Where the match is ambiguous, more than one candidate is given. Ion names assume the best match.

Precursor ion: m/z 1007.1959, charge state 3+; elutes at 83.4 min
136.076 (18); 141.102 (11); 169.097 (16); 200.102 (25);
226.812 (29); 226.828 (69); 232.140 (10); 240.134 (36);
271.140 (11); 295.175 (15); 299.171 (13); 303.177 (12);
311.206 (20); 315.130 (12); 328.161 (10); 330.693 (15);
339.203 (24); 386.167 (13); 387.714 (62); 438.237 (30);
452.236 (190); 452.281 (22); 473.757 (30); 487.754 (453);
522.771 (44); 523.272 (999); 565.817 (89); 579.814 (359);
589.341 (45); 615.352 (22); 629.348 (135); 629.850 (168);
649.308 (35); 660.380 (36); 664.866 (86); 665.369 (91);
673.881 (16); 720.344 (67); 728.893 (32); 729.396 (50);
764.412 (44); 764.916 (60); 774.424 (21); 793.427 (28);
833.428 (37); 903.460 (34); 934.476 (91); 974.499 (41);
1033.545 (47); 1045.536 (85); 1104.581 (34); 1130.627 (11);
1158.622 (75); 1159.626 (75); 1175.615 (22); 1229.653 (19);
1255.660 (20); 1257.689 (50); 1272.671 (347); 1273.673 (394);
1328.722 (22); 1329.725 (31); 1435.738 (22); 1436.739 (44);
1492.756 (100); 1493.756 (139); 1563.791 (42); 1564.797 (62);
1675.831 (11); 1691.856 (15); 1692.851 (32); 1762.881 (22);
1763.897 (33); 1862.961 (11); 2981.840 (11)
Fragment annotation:
m/z 232.14: y2
m/z 303.18: y3
m/z 649.31: y6
m/z 720.34: y7
m/z 833.43: y8
m/z 934.48: y9
m/z 1033.55: y10
m/z 1104.58: y11
m/z 1175.62: y12
m/z 1272.67: y13
m/z 1435.74: y14
m/z 1492.76: y15
m/z 1563.79: y16
m/z 1691.86: y17
m/z 1762.88: y18
m/z 452.28: b1
m/z 589.34: b2
m/z 295.18: b2^2+
m/z 660.38: b3
m/z 330.69: b3^2+
m/z 774.42: b4
m/z 387.71: b4^2+
m/z 903.46: b5
m/z 452.24: b5^2+
m/z 974.50: b6
m/z 487.75: b6^2+
m/z 1045.54: b7
m/z 523.27: b7^2+
m/z 1158.62: b8
m/z 579.81: b8^2+
m/z 1257.69: b9
m/z 629.35: b9^2+
m/z 1328.72: b10
m/z 664.87: b10^2+
m/z 728.89: b11^2+
m/z 764.41: b12^2+
m/z 1130.63: a8
m/z 141.10: internal-PA-28
m/z 169.10: internal-PA
m/z 200.10: internal-AQ
m/z 240.13: internal-PAA
m/z 271.14: internal-AQA
m/z 299.17: internal-VAQ
m/z 315.13: internal-ANE
m/z 328.16: internal-AQAG
m/z 339.20: internal-PAAV
m/z 386.17: internal-ANEA
m/z 136.08: Y immonium
m/z 629.85: b9^2+ isotope
m/z 665.37: b10^2+ isotope
m/z 729.40: b11^2+ isotope
m/z 764.92: b12^2+ isotope
m/z 1159.63: b8 isotope
m/z 1273.67: y13 isotope
m/z 1329.73: b10 isotope
m/z 1493.76: y15 isotope
m/z 1564.80: y16 isotope
m/z 1763.90: y18 isotope
Candidates:
1) [+304.2071]-FHANEAAIVAQAGYPAAVTIATNMAGR (99%)
PTMs: a TMTpro tag on the N-terminus; Chemical formula: C127[13C]7H212N36[15N]2O39S; Monoisotopic mass: 3018.5670 Da; Precursor mass error: -0.4 ppm; Explained intensity: 91%; Backbone bonds with an ion: 23 of 26; Neutral mass: 3018.566 Da; Stretches of unproven order: T22-M24, G26-R27

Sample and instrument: The proteins underwent trypsin digestion. Data acquired on Orbitrap Fusion Lumos.